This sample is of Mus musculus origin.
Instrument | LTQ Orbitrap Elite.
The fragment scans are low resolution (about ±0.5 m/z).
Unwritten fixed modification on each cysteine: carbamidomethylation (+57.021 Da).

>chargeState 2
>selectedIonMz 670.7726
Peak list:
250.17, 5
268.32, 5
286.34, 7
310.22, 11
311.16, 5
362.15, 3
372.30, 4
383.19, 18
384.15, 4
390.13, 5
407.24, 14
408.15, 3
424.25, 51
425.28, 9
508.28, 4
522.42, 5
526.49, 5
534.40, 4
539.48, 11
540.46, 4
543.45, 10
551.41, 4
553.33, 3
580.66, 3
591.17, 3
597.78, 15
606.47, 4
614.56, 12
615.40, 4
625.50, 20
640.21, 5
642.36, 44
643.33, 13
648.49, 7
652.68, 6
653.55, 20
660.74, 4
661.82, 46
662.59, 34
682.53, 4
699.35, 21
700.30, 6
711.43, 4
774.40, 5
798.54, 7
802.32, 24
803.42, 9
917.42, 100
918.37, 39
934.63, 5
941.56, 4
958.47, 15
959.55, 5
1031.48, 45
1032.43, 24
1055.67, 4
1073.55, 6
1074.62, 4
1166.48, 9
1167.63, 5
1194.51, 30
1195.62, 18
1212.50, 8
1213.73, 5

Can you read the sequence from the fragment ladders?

Precursor m/z 670.7726, charge 2+, neutral mass 1339.531 Da.

y ions, from the C-terminus, starting at water plus a proton (19.018):
y2 310.22: +291.20 = a gap consistent with C(+57.02) + M, or K/Q + Y
y3 424.25: +114.03 = N
y4 539.48: +115.23 = D
y5 699.35: +159.87 = C(+57.02)
y6 798.54: +99.19 = V
y7 958.47: +159.93 = C(+57.02)
y8 1073.55: +115.08 = D
Final y -> MH+: 266.99 = residues left unassigned

b ladder from the N-terminus, baseline proton = 1.007:
b(n) 268.32: +267.31 = residues left unassigned
b(n) 383.19: +114.87 = D
b(n) 543.45: +160.26 = C(+57.02)
b(n) 642.36: +98.91 = V
b(n) 802.32: +159.96 = C(+57.02)
b(n) 917.42: +115.10 = D
b(n) 1031.48: +114.06 = N
b(n) 1194.51: +163.03 = Y
What is left from the last b ion to MH+ less water: 128.02 = K/Q

Putting the steps together: <267.31>DCVCDNY(K/Q). This is not a full sequence.

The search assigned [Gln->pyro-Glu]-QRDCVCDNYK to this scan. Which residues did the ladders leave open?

267.31: [Gln->pyro-Glu]-QR, 267.133 by calculation
Whole peptide: calculated 1339.529 Da, measured 1339.531.

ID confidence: high
Ions assigned: b2-H2O = 250.17 | b2 = 268.32 | y2 = 310.22 | b3 = 383.19 | b3 M+1 = 384.15 | y3-NH3 = 407.24 | y3-NH3 M+1 = 408.15 | y3 = 424.25 | y3 M+1 = 425.28 | y4 = 539.48 | y4 M+1 = 540.46 | b4 = 543.45 | b9^2+ = 597.78 | b5 = 642.36 | b5 M+1 = 643.33 | parent-H2O^2+ = 661.82 | y5 = 699.35 | y5 M+1 = 700.30 | a6 = 774.40 | y6 = 798.54 | b6 = 802.32 | b6 M+1 = 803.42 | b7 = 917.42 | b7 M+1 = 918.37 | y7 = 958.47 | y7 M+1 = 959.55 | b8 = 1031.48 | b8 M+1 = 1032.43 | y8 = 1073.55 | y8 M+1 = 1074.62 | a9 = 1166.48 | b9 = 1194.51 | b9 M+1 = 1195.62 | y9-NH3 = 1212.50